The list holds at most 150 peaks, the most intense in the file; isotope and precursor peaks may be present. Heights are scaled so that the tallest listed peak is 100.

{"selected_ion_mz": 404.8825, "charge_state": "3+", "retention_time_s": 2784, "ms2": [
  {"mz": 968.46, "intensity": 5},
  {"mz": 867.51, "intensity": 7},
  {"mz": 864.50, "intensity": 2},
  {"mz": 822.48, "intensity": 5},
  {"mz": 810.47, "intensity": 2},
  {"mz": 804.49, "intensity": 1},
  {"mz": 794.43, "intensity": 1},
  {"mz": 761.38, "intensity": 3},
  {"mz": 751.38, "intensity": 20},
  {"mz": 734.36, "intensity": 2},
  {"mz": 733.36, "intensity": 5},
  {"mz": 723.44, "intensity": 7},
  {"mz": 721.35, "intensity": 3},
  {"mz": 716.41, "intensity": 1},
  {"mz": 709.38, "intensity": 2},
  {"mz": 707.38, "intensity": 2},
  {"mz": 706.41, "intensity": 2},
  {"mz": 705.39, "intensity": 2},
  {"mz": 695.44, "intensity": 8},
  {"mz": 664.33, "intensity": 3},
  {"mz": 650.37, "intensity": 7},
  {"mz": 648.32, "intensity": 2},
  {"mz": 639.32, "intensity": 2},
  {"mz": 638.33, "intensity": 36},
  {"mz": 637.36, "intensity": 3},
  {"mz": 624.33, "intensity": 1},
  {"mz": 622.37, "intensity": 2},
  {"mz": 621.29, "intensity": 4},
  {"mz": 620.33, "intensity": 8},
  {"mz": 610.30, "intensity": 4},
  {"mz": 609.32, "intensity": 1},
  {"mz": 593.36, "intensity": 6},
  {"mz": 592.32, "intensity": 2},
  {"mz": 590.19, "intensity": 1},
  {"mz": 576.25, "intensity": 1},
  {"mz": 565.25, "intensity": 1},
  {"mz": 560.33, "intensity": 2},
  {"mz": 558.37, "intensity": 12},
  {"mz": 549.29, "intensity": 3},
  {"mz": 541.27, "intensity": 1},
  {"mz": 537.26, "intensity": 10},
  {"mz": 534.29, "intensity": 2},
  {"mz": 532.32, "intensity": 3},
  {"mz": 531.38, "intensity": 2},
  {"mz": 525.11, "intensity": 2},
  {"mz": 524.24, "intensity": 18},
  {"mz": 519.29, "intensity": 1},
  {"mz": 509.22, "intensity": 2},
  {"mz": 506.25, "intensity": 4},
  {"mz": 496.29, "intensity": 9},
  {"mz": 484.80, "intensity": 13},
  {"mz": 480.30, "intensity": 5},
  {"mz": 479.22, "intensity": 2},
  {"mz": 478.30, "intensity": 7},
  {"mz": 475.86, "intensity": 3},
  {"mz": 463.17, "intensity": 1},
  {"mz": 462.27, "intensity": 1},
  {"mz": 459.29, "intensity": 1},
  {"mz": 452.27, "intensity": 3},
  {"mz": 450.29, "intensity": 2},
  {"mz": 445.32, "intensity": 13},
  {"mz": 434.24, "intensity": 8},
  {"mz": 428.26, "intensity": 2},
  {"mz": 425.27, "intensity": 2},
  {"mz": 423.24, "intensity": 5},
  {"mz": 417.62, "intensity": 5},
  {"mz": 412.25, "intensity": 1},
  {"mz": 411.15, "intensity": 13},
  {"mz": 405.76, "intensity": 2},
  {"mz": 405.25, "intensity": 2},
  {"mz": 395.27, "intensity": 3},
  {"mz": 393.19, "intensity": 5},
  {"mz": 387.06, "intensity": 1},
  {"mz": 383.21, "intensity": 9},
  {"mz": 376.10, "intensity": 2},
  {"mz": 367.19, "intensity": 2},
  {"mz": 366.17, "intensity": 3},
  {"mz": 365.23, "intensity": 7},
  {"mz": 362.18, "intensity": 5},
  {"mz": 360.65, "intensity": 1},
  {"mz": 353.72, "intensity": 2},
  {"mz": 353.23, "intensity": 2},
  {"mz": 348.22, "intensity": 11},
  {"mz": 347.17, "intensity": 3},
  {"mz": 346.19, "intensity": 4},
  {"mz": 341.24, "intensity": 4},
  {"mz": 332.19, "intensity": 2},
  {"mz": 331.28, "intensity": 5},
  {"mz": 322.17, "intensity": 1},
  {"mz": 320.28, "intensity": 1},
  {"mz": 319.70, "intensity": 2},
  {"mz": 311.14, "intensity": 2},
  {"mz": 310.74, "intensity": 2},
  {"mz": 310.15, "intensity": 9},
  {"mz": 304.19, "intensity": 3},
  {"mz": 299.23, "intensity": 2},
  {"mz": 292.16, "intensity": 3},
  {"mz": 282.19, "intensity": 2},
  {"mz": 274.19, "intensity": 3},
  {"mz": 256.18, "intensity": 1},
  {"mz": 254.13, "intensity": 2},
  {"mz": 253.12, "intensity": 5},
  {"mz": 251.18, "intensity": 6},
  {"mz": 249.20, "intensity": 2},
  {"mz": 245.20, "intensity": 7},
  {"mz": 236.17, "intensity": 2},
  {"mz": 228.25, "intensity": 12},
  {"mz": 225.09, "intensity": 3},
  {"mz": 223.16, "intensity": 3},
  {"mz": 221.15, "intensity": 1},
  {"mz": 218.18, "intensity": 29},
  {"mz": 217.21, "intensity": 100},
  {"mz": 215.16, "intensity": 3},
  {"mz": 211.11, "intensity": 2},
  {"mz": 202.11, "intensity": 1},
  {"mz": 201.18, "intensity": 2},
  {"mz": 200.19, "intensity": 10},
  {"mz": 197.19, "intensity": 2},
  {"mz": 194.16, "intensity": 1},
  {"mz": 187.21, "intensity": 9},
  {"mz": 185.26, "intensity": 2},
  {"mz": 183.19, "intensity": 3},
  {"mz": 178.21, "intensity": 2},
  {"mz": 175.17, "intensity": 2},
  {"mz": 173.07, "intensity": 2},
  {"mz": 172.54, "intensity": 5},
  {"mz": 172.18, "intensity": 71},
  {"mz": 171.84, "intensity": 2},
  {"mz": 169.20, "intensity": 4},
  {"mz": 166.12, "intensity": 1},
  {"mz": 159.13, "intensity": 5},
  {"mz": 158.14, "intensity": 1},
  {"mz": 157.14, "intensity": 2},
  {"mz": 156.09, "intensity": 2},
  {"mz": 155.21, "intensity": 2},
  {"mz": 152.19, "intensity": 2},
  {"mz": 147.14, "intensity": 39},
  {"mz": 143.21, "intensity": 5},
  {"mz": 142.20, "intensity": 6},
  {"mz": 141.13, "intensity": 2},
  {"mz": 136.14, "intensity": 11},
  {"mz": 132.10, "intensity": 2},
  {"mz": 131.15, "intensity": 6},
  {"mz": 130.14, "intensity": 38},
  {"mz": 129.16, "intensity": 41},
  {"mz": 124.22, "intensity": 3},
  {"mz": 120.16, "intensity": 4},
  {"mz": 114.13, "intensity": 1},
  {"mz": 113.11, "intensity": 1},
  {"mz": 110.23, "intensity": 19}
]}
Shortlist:
#1 MITGDHLNIAK (prob. 0.99)
Modified residues: none
Precursor mass error: -6.2 ppm
Explained intensity: 32%
Cleavages seen: 7 of 10
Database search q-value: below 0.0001
Protein: Plasma membrane ATPase (AB1Y20_014485, A0AB34IDV0)
Protein's organism: Prymnesium parvum
Order not fixed by the main ion series: M1-I2, G4-D5, I9-A10
Ion assignments: 217.21 [a2]; 129.16 [y1-18]; 147.14 [y1]; 110.23 [immonium H]; 484.80 [y9(2+)]; 445.32 [y4]; 558.37 [y5]; 348.22 [y6(2+)]; 200.19 [y2-18]; 695.44 [y6]; 867.51 [y8]; 245.20 [b2]; 331.28 [y3]; 968.46 [y9]; 346.19 [b3]

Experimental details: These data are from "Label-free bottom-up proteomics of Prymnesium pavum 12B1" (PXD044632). The sample derives from Prymnesium parvum. The sample: strain: 12B1; material: lyophilized cell pellet; extract: tryptic peptides (urea/SDS lysate). Proteins were cut into peptides with trypsin. Instrument used: Orbitrap Fusion. Fragmentation used: HCD. Expect fragment mass errors of up to 0.5 m/z.